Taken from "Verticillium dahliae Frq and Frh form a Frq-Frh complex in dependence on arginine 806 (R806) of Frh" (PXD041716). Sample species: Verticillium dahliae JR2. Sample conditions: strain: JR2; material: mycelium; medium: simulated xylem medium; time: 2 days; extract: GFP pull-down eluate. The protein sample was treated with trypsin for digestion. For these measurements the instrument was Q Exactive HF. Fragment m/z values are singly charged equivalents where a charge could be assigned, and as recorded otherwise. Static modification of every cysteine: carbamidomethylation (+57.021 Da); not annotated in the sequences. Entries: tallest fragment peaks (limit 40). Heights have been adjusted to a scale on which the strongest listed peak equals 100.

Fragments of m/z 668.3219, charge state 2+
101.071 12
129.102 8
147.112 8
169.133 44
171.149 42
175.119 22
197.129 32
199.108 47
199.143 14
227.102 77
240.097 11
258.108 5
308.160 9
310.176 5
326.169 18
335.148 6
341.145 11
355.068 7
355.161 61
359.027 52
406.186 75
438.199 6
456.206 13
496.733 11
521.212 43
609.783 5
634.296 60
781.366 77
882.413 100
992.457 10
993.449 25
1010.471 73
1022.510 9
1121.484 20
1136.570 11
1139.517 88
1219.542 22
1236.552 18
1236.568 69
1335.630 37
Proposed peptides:
- VPEQTFLDACR (confident, 99%)
Formula: C57H90N16O19S
Theoretical neutral mass: 1334.6289 Da
Error: +0.3 ppm
Share of listed intensity explained: 83%
Bond coverage: 10 of 10
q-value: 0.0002
Source protein: Branched-chain-amino-acid aminotransferase (BJF96_g6365, A0A444RRT8)
Residues: 104-114
Species: Verticillium dahliae
Observed mass: 1334.629 Da
Residues the ladder does not order: none
Peak labels:
175.119  y1 +R
335.148  y2 +C
406.186  y3 +A
521.212  y4 +D
634.296  y5 +L
781.366  y6 +F
882.413  y7 +T
1010.471  y8 +Q
1139.517  y9 +E
1236.568  y10 +P
197.129  b2 +VP
326.169  b3 +E
992.457  y8-H2O
993.449  y8-NH3
496.733  y8-H2O^2
1219.542  y10-NH3
609.783  y10-H2O^2
308.160  b3-H2O
169.133  a2
1335.630  prec
199.108  internal-PE-CO
227.102  internal-PE
240.097  internal-EQ-H2O
258.108  internal-EQ
355.161  internal-PEQ
456.206  internal-PEQT
101.071  immonium Q